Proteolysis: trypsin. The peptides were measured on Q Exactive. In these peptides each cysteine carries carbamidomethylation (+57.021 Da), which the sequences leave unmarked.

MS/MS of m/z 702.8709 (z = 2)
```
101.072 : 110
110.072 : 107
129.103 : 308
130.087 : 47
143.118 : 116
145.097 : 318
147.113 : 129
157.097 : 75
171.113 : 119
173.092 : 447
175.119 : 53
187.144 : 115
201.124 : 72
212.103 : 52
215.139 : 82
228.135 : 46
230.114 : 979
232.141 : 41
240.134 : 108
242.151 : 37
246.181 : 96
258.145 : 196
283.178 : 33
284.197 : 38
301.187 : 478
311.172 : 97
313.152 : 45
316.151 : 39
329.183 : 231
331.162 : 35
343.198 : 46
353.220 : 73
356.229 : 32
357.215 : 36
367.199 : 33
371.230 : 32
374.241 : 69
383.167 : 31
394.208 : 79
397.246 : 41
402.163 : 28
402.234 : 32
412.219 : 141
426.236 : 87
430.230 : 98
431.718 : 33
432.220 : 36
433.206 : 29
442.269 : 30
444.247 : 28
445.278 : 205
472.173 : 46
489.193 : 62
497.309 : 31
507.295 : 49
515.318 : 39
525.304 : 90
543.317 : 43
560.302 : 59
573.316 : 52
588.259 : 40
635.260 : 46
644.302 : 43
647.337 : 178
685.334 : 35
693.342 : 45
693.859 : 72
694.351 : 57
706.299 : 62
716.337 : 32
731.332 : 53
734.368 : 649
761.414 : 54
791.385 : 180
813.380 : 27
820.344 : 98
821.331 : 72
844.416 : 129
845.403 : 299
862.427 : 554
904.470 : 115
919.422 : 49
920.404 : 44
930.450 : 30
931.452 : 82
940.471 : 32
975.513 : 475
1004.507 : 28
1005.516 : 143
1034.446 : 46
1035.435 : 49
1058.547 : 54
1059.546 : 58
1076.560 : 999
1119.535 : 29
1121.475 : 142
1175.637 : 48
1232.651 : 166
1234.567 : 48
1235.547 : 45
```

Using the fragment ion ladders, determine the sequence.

With m/z 702.8709 and charge 2+, the precursor has a neutral mass of 1403.727 Da.

y series read C-terminus first; origin at water plus a proton (19.018):
y1 147.113: +128.095 = K
y2 246.181: +99.068 = V
y3 374.241: +128.060 = Q
y4 445.278: +71.037 = A
y5 560.302: +115.024 = D
y6 647.337: +87.035 = S
y7 734.368: +87.031 = S
y8 862.427: +128.059 = Q
y9 975.513: +113.086 = L/I
y10 1076.560: +101.047 = T
y11 1175.637: +99.077 = V
y12 1232.651: +57.014 = G
How far from the last y ion to MH+? 172.08 = a gap that could be A + T

b series from the N-terminal end, starting value H+ (1.007):
b2 173.092: +172.085 = a gap that could be A + T
b3 230.114: +57.022 = G
b4 329.183: +99.069 = V
b5 430.230: +101.047 = T
b6 543.317: +113.087 = L/I

These singly charged ions give only part of the sequence: [172.085]GVTLQSSDAQVK. Leu and Ile weigh the same, so both are written L.

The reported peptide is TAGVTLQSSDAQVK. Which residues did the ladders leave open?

172.085 Da is TA, whose residues add up to 172.085.
Calculated mass 1403.726 Da; observed 1403.727 Da.

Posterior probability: 99%
Fragment assignments: 101.072 imm(Q); 129.103 y1-18; 130.087 y1-17; 145.097 a2; 147.113 y1; 157.097 internal GV; 173.092 b2; 187.144 internal TL-28; 201.124 internal VT; 212.103 b3-18; 215.139 internal TL; 228.135 internal QV; 230.114 b3; 240.134 internal GVT-18; 242.151 internal LQ; 246.181 y2; 258.145 internal GVT; 301.187 a4; 311.172 b4-18; 329.183 b4; 343.198 internal TLQ; 356.229 y3-18; 357.215 y3-17; 371.230 internal GVTL; 374.241 y3; 402.163 internal SDAQ; 402.234 a5; 412.219 b5-18; 430.230 b5; 431.718 y8(2+); 432.220 y8(2+) isotope; 442.269 internal VTLQ; 445.278 y4; 515.318 a6; 525.304 b6-18; 543.317 b6; 560.302 y5; 647.337 y6; 734.368 y7; 844.416 y8-18; 862.427 y8; 975.513 y9; 1058.547 y10-18; 1059.546 y10-18 isotope; 1076.560 y10; 1175.637 y11; 1232.651 y12
Likely also present: AGGGSATLSMGQAAAR, 2+, precursor 703.35. Ions: 175.119 y1; 573.316 y6; 791.385 y8; 904.470 y9; 1005.516 y10